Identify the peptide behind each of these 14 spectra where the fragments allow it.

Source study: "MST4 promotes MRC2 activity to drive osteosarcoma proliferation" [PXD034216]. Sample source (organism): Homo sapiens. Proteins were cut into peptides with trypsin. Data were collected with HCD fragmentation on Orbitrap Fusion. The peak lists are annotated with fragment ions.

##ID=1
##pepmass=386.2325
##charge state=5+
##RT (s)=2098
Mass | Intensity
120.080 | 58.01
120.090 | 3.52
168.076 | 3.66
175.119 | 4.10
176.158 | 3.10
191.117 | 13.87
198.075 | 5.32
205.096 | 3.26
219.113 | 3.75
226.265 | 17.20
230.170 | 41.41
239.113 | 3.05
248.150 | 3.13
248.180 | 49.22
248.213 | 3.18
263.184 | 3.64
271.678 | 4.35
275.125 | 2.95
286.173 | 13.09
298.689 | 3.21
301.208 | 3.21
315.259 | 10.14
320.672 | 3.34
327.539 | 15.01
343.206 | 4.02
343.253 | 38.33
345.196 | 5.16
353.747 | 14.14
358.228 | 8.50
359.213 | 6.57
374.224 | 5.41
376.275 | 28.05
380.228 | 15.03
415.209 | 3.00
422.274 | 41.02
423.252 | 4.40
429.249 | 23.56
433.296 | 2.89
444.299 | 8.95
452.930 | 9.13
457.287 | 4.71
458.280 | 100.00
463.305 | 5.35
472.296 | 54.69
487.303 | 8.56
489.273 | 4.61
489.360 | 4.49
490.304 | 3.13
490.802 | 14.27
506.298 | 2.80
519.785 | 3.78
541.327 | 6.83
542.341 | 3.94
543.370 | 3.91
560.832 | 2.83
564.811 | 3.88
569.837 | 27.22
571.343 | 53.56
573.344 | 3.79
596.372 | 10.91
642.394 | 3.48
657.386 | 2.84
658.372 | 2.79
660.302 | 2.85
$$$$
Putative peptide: unknown

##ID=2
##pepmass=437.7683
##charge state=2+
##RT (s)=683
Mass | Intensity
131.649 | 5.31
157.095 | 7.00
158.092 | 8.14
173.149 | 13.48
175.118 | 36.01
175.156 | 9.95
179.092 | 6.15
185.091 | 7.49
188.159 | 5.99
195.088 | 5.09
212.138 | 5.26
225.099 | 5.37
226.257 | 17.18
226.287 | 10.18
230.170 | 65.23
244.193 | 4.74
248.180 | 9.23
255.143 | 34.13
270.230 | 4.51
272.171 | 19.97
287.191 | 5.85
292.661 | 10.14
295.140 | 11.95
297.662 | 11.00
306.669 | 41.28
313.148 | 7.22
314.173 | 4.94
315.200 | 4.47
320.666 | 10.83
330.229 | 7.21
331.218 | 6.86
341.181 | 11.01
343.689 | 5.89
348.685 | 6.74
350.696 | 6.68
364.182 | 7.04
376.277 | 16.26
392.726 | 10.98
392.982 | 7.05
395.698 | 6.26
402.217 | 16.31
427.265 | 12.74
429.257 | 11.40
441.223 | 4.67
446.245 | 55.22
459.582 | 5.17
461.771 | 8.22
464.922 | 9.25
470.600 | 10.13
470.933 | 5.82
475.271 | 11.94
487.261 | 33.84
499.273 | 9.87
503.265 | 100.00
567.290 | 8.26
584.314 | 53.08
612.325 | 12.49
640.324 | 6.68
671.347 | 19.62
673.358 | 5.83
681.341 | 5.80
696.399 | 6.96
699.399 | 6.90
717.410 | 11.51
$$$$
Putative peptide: not identified

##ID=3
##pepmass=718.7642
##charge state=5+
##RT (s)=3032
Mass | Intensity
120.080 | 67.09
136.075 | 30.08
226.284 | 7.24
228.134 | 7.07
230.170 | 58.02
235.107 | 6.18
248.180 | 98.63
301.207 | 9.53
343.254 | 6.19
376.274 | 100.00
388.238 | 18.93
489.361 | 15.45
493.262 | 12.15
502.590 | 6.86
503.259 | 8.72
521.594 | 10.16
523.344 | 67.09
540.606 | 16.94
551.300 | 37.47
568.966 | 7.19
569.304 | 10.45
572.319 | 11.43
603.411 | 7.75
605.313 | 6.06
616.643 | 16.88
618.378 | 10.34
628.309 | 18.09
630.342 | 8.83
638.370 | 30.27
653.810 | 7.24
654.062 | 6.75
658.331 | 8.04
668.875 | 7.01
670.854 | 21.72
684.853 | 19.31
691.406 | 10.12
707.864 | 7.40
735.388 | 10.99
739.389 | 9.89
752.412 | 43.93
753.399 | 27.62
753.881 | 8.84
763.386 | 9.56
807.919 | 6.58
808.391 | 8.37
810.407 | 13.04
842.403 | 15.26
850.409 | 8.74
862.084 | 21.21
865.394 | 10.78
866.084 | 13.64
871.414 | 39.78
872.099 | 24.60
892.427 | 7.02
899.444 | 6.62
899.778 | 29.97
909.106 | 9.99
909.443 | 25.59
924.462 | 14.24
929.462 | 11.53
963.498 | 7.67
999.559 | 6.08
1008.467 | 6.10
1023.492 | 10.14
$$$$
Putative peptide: no reliable match

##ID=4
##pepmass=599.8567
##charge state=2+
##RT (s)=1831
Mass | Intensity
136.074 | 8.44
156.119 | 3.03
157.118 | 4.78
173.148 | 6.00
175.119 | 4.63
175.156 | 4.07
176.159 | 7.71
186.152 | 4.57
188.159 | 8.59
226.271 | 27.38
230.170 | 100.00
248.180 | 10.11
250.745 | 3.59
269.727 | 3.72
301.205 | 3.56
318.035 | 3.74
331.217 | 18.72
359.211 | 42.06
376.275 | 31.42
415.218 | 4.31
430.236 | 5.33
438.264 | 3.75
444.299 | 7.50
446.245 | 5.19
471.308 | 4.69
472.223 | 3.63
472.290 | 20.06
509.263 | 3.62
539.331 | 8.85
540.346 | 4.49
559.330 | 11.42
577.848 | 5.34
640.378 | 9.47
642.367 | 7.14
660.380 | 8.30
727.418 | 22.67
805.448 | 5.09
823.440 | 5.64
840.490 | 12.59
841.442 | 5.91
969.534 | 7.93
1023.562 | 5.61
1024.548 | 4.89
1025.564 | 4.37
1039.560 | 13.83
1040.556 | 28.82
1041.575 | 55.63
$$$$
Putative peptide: unassigned

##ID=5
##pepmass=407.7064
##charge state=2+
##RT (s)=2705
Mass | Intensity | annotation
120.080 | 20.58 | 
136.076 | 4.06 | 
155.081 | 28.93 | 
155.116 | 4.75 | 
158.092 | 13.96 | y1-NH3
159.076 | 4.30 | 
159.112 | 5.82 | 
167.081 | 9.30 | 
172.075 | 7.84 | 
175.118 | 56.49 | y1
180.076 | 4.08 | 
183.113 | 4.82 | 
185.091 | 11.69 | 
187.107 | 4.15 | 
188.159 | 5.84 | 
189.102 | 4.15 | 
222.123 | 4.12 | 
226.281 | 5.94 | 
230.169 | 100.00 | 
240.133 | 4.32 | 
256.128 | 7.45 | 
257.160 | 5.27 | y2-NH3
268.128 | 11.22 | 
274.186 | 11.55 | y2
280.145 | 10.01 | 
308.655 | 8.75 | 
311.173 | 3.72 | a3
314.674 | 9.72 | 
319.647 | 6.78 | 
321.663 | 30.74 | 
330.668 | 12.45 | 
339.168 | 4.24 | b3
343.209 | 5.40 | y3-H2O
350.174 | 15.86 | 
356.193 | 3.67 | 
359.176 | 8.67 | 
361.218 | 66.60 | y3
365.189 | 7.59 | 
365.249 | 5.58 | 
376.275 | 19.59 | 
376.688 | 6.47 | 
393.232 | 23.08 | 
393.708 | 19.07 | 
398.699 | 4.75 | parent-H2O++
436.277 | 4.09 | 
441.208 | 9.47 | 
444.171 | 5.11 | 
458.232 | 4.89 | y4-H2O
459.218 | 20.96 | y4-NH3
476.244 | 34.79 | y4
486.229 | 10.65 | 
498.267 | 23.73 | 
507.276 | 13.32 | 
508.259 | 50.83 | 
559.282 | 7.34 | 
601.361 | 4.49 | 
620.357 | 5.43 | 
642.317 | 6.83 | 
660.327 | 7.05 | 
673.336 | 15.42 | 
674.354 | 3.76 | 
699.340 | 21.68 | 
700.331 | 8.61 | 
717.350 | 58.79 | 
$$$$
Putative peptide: (+42.01)-QAPDSVR
Match confidence: about even, 55%

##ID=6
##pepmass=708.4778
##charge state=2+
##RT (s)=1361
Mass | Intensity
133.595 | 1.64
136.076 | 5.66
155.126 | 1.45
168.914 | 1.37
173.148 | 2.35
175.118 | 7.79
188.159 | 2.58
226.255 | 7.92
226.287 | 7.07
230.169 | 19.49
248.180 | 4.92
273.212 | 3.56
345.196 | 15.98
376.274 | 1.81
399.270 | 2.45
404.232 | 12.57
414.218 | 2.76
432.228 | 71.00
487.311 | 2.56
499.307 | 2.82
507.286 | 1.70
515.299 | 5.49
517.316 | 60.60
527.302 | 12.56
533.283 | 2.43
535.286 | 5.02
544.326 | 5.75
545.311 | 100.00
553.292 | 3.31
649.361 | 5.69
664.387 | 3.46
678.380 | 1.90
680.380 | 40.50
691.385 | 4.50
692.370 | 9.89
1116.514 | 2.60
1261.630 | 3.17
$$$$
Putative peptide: not identified

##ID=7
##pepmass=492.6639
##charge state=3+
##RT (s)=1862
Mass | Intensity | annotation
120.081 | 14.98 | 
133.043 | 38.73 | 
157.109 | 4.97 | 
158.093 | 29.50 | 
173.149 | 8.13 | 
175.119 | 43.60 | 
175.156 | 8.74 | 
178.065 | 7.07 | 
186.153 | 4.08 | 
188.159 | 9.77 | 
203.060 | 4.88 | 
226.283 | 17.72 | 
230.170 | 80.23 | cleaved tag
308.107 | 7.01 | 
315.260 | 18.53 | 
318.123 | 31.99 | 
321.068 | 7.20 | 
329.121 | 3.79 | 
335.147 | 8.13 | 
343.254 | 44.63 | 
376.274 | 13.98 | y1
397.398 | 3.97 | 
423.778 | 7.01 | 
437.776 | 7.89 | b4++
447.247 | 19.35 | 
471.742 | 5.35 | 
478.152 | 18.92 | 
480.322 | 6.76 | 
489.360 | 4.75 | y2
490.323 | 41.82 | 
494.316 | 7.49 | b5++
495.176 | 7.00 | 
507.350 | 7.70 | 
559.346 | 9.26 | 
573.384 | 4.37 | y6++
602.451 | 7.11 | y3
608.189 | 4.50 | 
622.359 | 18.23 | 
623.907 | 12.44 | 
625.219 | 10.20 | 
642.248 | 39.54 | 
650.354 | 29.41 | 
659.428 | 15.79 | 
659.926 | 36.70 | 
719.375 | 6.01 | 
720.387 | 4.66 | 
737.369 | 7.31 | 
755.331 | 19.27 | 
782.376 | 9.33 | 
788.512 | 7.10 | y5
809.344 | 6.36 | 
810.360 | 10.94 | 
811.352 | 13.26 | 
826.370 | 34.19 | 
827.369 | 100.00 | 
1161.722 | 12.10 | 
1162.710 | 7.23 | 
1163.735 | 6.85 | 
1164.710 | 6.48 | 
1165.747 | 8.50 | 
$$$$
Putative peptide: (+229.16)-TK(+229.16)GELIK(+229.16)
Match confidence: more likely than not, 80%

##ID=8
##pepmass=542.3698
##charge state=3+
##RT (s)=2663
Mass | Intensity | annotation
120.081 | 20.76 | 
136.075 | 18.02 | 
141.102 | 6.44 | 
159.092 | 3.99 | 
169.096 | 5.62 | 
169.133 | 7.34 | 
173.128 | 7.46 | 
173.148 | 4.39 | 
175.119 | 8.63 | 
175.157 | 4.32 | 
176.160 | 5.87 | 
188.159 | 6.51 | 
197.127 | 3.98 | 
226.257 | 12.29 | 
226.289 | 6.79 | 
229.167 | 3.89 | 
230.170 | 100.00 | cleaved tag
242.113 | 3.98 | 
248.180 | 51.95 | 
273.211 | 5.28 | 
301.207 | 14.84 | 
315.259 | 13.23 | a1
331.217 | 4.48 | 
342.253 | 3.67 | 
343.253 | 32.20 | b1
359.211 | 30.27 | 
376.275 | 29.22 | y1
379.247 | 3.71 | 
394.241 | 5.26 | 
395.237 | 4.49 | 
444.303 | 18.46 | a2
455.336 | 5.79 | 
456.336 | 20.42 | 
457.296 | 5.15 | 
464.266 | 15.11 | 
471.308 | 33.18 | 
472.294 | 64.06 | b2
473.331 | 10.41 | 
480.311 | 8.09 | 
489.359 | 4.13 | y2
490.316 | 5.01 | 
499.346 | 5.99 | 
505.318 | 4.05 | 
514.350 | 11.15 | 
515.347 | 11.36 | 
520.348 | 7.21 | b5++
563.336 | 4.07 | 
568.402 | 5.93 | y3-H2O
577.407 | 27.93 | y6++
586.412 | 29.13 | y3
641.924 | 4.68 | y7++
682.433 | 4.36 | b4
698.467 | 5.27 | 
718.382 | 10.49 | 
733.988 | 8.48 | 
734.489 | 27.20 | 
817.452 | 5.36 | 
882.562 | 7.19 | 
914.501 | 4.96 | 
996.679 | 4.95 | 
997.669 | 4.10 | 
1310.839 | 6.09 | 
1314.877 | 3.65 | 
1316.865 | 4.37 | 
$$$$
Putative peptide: (+229.16)-LEPLK(+229.16)PLK(+229.16)
Match confidence: highly likely, 90%
Modifications: a TMT 6/10/11-plex tag on the N-terminus, a TMT 6/10/11-plex tag on K5 and a TMT 6/10/11-plex tag on K8; Precursor mass error: -1.2 ppm; Share of listed intensity explained: 41%; From protein: Proline-rich protein 12 (PRR12, Q9ULL5); Position in protein: 1219-1226; Protein's organism: Homo sapiens

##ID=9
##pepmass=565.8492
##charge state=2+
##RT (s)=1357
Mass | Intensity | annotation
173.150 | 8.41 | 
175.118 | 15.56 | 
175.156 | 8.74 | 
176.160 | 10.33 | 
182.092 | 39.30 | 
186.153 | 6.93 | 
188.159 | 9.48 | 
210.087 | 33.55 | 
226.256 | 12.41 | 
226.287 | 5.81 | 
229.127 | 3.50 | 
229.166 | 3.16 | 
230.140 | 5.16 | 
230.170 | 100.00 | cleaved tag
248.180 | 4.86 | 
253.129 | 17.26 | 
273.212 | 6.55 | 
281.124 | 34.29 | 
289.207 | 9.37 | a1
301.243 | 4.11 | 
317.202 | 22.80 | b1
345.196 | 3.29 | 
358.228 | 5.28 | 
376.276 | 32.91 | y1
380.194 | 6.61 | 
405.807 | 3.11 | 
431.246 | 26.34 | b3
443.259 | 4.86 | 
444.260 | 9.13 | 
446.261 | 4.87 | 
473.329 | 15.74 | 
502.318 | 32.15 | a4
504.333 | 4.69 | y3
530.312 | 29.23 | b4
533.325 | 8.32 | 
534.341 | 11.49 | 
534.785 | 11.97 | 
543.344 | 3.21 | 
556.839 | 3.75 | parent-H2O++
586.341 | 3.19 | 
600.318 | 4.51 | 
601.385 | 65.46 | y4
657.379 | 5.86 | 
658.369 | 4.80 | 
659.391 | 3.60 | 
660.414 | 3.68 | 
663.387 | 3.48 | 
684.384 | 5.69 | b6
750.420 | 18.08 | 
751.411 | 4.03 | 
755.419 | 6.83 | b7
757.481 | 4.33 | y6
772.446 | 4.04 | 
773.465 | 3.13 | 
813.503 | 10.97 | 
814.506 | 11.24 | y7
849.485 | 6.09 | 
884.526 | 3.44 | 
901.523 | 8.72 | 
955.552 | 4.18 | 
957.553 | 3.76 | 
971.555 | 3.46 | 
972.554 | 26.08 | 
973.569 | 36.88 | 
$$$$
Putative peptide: (+229.16)-SGGVPGAK(+229.16)
Match confidence: highly likely, 90%
Modifications: a TMT 6/10/11-plex tag on the N-terminus and a TMT 6/10/11-plex tag on K8; Precursor mass error: -2.0 ppm; Share of listed intensity explained: 43%; From protein: Microtubule cross-linking factor 1 (MTCL1, Q9Y4B5); Position in protein: 101-108; Protein's organism: Homo sapiens

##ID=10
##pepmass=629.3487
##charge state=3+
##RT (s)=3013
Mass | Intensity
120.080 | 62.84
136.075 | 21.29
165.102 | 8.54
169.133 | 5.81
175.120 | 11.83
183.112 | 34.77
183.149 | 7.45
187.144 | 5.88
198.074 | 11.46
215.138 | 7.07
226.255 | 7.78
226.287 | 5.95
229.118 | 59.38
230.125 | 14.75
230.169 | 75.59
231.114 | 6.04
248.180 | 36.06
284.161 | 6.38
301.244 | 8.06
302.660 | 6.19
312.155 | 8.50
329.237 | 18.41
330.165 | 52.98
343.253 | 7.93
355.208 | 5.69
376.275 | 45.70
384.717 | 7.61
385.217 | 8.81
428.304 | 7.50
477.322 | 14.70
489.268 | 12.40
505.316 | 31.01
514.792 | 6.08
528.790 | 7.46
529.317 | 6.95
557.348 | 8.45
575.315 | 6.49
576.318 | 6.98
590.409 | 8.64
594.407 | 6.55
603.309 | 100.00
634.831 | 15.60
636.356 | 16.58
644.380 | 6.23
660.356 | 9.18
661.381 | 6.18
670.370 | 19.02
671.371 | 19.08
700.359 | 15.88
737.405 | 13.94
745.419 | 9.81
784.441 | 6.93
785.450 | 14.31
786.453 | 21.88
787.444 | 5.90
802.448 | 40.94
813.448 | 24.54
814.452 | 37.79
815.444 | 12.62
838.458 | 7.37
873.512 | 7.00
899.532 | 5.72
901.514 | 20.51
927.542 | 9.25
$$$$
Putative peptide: unknown

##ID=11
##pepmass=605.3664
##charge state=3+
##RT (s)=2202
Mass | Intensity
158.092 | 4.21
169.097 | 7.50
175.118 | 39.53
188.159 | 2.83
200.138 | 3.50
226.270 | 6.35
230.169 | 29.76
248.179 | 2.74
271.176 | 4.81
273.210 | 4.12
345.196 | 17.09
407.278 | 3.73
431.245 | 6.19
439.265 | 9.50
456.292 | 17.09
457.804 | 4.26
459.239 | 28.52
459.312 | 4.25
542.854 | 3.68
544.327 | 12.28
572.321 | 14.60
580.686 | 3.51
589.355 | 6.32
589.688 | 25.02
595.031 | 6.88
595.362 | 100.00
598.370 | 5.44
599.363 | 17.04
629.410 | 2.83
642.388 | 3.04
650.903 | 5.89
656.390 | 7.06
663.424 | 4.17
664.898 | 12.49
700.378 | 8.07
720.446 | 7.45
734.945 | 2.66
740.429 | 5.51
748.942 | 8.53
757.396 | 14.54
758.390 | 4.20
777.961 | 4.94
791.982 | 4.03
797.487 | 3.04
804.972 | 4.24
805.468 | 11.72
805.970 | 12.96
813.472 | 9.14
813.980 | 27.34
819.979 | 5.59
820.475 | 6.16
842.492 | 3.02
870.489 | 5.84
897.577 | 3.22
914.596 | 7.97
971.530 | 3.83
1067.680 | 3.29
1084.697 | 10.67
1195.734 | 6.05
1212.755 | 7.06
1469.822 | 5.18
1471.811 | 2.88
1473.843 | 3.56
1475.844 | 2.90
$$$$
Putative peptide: unassigned

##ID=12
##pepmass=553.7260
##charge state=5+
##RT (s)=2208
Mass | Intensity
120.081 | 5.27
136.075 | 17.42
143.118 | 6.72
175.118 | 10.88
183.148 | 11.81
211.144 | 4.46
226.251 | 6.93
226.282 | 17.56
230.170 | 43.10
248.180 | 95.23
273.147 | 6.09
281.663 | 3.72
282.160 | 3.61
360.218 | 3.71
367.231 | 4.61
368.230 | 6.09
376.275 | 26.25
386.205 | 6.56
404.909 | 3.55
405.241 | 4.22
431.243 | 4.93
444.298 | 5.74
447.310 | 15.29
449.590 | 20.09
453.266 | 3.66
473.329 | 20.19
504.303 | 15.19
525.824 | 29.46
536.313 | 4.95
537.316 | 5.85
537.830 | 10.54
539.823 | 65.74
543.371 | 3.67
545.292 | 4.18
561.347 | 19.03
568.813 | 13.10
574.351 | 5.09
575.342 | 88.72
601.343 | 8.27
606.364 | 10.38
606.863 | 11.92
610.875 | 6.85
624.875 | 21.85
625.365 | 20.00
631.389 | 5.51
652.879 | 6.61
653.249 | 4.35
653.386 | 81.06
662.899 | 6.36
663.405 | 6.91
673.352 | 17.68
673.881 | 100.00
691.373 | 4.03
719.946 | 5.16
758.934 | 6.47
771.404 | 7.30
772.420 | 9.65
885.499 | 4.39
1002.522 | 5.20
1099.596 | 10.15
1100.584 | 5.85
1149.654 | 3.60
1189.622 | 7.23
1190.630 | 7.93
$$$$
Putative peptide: no peptide assigned

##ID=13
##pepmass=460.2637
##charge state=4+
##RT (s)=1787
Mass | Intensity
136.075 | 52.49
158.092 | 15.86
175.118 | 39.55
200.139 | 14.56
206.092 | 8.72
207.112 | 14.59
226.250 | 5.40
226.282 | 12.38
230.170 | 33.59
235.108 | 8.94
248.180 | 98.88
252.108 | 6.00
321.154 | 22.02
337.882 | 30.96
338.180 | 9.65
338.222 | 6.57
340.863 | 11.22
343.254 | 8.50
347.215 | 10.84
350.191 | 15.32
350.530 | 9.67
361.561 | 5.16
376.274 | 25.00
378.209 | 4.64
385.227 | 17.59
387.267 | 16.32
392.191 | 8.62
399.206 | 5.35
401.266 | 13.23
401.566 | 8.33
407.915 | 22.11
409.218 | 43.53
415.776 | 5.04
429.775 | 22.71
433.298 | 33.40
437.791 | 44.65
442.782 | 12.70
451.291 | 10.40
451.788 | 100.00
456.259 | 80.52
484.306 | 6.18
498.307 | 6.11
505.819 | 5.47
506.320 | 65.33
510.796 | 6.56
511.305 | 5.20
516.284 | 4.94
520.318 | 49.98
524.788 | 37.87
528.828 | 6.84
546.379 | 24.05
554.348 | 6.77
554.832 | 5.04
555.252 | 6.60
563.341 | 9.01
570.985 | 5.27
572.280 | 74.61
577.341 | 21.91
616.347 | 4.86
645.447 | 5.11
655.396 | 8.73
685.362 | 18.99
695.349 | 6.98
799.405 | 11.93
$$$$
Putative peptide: unknown

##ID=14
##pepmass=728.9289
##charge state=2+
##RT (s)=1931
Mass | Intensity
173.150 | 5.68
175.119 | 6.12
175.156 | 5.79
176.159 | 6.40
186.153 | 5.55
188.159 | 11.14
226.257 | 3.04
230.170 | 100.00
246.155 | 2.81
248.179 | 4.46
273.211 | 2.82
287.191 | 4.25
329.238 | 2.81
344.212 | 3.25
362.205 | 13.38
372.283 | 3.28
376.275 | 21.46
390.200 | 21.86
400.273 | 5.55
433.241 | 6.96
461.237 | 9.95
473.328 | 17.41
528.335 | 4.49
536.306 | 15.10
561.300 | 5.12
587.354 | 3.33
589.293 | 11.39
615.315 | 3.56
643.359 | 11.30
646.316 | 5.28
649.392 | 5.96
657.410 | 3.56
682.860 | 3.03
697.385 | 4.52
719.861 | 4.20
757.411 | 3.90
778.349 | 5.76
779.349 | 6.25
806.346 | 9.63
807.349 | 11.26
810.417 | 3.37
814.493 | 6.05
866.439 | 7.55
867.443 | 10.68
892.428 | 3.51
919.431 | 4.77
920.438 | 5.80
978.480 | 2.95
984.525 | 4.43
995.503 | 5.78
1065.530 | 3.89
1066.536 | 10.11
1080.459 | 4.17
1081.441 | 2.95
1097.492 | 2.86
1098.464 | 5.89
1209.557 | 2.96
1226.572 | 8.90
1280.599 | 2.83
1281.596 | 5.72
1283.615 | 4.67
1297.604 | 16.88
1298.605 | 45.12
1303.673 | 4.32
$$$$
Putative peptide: unassigned